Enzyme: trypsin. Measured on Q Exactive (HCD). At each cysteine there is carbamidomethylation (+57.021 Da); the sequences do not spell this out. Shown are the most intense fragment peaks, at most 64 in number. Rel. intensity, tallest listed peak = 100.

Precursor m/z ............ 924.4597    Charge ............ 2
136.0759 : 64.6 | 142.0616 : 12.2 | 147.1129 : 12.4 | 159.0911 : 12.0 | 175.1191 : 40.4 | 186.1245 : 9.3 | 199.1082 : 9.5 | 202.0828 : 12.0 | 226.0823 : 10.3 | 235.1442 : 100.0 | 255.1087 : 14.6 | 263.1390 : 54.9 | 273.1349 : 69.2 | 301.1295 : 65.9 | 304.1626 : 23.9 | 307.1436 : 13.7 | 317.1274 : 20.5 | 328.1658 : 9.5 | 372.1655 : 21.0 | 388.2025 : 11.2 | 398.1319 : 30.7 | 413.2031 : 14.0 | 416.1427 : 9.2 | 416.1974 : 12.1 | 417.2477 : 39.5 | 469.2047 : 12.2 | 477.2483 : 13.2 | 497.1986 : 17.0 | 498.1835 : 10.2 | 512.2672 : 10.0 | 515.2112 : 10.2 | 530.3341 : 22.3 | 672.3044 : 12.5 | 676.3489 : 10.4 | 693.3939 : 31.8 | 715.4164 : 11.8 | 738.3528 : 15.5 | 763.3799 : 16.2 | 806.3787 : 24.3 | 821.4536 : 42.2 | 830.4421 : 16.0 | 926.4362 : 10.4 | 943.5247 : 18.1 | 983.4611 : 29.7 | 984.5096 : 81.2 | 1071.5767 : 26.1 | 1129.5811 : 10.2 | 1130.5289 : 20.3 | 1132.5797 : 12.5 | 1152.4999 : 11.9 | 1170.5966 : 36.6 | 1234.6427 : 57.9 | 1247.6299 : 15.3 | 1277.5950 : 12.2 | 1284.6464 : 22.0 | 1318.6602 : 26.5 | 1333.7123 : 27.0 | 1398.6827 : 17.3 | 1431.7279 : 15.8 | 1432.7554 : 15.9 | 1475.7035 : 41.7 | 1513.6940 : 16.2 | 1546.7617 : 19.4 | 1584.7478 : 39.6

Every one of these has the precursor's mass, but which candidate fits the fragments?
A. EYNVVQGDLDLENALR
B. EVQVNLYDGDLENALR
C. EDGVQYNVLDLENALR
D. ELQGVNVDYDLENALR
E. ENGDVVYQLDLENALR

Answer E: ENGDVVYQLDLENALR. Totals of matched b and y ions: 4 for A, 3 for B, 4 for C, 3 for D and 9 for E.

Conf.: confident, 99%
Peak annotations: [(136.08, "imm(Y)"), (175.12, "y_1"), (226.08, "b_2-H2O"), (398.13, "b_4-H2O"), (416.14, "b_4"), (497.20, "b_5-H2O"), (498.18, "b_5-NH3"), (515.21, "b_5"), (715.42, "y_6"), (830.44, "y_7"), (943.52, "y_8"), (1071.58, "y_9"), (1234.64, "y_10"), (1333.71, "y_11")]